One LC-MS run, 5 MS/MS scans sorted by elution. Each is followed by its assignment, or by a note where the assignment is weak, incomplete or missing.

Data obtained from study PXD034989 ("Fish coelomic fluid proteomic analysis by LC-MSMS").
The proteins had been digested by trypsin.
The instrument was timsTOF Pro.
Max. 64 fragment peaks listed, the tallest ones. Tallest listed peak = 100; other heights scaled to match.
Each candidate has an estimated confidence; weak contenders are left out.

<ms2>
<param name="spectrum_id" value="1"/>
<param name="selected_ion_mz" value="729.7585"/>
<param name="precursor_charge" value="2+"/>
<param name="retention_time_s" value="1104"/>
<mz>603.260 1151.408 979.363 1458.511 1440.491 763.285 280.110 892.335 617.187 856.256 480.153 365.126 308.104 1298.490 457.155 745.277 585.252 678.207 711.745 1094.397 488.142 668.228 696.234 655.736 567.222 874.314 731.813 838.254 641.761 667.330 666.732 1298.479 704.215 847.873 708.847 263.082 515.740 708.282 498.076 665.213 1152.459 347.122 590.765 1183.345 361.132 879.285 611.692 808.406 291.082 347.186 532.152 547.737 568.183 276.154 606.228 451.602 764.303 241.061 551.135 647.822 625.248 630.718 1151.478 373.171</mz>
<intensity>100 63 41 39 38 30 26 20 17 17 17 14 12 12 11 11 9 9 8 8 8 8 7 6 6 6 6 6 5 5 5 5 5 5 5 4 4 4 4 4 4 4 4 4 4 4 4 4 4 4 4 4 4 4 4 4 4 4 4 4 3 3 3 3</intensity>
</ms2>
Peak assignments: 276.154: y2 +EK | 603.260: y5 +PDD | 763.285: y6 +C(+57.02) | 892.335: y7 +E | 979.363: y8 +S | 1094.397: y9 +D | 1151.408: y10 +G | 1298.479: y11 +F | 308.104: b2 +C(+57.02)F | 365.126: b3 +G | 480.153: b4 +D | 696.234: b6 +SE | 856.256: b7 +C(+57.02) | 373.171: y3-H2O | 585.252: y5-H2O | 745.277: y6-H2O | 874.314: y7-H2O | 838.254: b7-H2O | 280.110: a2 | 668.228: a6 | 1458.511: precursor | 457.155: PDDE internal | 488.142: C(+57.02)PDD internal
Assignment: C(+57.02)FGDSEC(+57.02)PDDEK
Probability correct: 0.99
Not ruled out: none
Molecular formula: C57H83N15O26S2
Residues whose order the peaks leave open: P8-D10, E11-K12

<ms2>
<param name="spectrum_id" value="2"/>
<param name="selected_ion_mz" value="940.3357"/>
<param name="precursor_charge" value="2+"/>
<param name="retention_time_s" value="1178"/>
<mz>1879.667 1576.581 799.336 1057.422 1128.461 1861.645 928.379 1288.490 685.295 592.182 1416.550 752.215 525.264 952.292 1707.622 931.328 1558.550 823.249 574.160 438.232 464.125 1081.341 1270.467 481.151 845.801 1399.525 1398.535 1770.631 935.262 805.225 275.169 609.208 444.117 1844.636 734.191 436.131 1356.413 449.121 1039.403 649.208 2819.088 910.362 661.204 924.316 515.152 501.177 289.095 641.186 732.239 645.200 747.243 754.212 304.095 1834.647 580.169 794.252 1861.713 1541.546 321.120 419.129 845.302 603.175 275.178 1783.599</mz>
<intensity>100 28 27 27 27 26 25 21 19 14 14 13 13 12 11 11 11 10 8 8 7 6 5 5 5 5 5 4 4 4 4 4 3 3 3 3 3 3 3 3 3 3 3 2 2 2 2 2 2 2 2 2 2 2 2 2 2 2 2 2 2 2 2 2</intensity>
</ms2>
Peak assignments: 275.169: y2 +QK | 438.232: y3 +Y | 525.264: y4 +S | 685.295: y5 +C(+57.02) | 799.336: y6 +N | 928.379: y7 +E | 1057.422: y8 +E | 1128.461: y9 +A | 1288.490: y10 +C(+57.02) | 1416.550: y11 +Q | 1576.581: y12 +C(+57.02) | 1707.622: y13 +M | 304.095: b3 +GDM | 464.125: b4 +C(+57.02) | 592.182: b5 +Q | 752.215: b6 +C(+57.02) | 823.249: b7 +A | 952.292: b8 +E | 1081.341: b9 +E | 910.362: y7-H2O | 1039.403: y8-H2O | 1270.467: y10-H2O | 1398.535: y11-H2O | 1399.525: y11-NH3 | 1558.550: y12-H2O | 845.302: y13-H2O++ | 845.801: y13-NH3++ | 935.262: b8-NH3 | 436.131: a4 | 931.328: precursor-H2O++ | 1879.667: precursor | 289.095: C(+57.02)Q internal | 580.169: MC(+57.02)QC(+57.02) internal
Assignment: GDMC(+57.02)QC(+57.02)AEENC(+57.02)SYQK
Probability correct: 0.99
Not ruled out: none
Molecular formula: C71H110N22O30S4
Residues whose order the peaks leave open: G1-D2, Q14-K15

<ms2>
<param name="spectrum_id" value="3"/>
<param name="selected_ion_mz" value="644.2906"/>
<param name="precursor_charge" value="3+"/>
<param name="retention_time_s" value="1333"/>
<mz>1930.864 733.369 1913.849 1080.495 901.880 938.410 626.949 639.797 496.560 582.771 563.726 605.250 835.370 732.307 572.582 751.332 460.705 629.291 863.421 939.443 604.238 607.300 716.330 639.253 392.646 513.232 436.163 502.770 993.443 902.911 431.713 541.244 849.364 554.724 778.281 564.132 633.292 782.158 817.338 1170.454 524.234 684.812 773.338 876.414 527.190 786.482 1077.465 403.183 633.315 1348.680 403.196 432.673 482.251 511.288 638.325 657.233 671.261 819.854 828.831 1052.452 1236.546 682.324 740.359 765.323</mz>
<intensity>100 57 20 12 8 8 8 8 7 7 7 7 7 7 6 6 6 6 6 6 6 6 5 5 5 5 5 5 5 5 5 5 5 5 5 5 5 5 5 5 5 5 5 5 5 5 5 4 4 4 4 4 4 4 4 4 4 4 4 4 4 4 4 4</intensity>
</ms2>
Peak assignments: 733.369: y6 | 431.713: y7++ +E | 993.443: y8 +M | 1080.495: y9 +S | 901.880: y14++ | 938.410: b7 | 849.364: b13++ | 716.330: y6-NH3 | 460.705: b7-H2O++ | 1052.452: b8-NH3 | 1930.864: precursor | 403.183: HQH internal | 436.163: C(+57.02)QF internal
Assignment: KC(+57.02)QFWTSMEPHQHSK
Probability correct: 0.90
Not ruled out: none
Molecular formula: C84H123N25O24S2
Residues whose order the peaks leave open: C2-T6, P10-H13, S14-K15

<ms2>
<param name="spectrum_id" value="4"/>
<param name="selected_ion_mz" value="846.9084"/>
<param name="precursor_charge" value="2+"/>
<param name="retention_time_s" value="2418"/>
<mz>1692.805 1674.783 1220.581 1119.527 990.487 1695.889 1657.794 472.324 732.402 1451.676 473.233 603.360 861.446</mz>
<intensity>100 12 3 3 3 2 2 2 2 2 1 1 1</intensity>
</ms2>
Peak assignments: 472.324: y4 | 603.360: y5 +M | 732.402: y6 +E | 861.446: y7 +E | 990.487: y8 +E | 1119.527: y9 +E | 1220.581: y10 +T | 473.233: b4 | 1692.805: precursor
Assignment: KNTETEEEEMLLAR
Probability correct: 0.45
Not ruled out: KNTETEEEEMILAR, probability 0.45

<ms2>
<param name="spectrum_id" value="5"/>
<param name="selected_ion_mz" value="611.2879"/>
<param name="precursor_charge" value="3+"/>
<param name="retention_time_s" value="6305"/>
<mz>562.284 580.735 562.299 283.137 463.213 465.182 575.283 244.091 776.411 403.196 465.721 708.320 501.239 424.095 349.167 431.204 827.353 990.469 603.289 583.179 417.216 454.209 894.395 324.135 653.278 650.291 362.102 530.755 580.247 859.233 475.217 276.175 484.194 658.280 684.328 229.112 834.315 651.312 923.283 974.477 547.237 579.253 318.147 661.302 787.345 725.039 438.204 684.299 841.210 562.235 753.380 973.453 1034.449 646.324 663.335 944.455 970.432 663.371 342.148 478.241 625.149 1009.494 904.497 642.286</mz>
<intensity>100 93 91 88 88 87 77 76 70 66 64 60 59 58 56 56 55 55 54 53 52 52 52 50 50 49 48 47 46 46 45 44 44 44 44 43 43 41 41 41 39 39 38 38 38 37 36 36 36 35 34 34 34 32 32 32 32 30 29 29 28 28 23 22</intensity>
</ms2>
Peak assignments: 349.167: y3 +DSK | 463.213: y4 +N | 562.284: y5 +V | 663.335: y6 +T | 776.411: y7 +L | 244.091: b2 +DQ | 579.253: b5 +TFS | 974.477: y9-NH3
Assignment: DQTFSVYSQLTVNDSK
Probability correct: 0.90
Not ruled out: none
Molecular formula: C79H122N20O30
Residues whose order the peaks leave open: D1-Q2, T3-S5, V6-Q9, D14-K16